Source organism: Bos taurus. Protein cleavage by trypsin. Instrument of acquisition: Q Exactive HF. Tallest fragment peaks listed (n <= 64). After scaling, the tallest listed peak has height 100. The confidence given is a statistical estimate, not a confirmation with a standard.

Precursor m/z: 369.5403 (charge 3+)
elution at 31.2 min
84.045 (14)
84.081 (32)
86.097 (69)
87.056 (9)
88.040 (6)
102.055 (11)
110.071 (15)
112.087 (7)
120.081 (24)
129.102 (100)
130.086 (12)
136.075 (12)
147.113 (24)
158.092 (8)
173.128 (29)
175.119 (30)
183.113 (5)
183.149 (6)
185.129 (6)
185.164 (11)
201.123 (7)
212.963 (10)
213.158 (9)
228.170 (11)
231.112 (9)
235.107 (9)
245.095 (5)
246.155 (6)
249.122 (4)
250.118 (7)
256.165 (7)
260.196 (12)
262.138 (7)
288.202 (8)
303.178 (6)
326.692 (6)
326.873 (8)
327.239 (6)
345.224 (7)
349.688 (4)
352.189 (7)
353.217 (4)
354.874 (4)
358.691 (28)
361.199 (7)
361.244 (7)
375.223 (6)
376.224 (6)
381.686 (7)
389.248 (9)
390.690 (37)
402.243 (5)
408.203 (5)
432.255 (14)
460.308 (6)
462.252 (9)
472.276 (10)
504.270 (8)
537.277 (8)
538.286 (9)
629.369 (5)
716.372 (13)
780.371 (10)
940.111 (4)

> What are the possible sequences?
VKVPM(+15.99)M(+15.99)TLR
Confidence in the match: 0.99
Runners-up: nothing close

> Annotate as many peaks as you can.
imm L/I 86.097
y6++ 390.690
imm K-NH3 84.081
y1+ 175.119
y6-CH4SO++ 358.691
y6-CH4SO+ 716.372
b2+ 228.170
y6+ 780.371
y3+ 389.248
y2+ 288.202
y8++ 504.270
y1-NH3+ 158.092
imm R-NH3 112.087
y6-H2O++ 381.686
b3+ 327.239

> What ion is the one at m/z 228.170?
m/z 228.170 is assigned as b2+, that is, the first 2 residues (VK), charge 1+.

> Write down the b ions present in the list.
b2 and b3.

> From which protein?
Endopin 2C (Q32T06), residues 233 to 241.

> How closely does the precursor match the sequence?
The m/z should be 369.5402 in theory, so the error is +0.3 ppm.